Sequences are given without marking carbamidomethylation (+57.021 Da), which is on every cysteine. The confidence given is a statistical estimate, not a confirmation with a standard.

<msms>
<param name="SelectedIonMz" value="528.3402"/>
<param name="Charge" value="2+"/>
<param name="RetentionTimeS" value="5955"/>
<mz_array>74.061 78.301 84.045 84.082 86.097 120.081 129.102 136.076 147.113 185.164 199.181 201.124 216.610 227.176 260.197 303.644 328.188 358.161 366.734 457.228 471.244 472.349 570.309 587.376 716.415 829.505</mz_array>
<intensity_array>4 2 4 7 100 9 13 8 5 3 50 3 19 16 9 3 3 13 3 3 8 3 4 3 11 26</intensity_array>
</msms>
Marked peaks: 86.097 immonium L/I, 199.181 a(2), 829.505 y(7), 227.176 b(2), 358.161 int LED, 129.102 y(1)-H2O, 716.415 y(6), 260.197 y(2), 471.244 int LLED, 84.082 immonium K-NH3, 147.113 y(1), 84.045 immonium E-H2O, 587.376 y(5), 472.349 y(4), 328.188 int DLV, 457.228 int EDLV
Proposed sequence: LLLEDLVLK
Confidence in the match: 99%
Close rivals: none
Modifications: none | Calculated monoisotopic mass: 1054.6638 Da | Precursor mass error: +1.9 ppm | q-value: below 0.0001 | Precursor neutral mass: 1054.666 Da

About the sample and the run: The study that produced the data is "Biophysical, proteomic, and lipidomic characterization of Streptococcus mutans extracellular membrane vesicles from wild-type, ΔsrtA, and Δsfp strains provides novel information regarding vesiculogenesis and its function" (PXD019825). Organism: Streptococcus mutans serotype C. Sample details: material: cytoplasmic membrane; medium: Terleckyj defined medium; genotype: srtA deletion. Enzymatic digestion was performed using trypsin. Recorded on Q Exactive HF.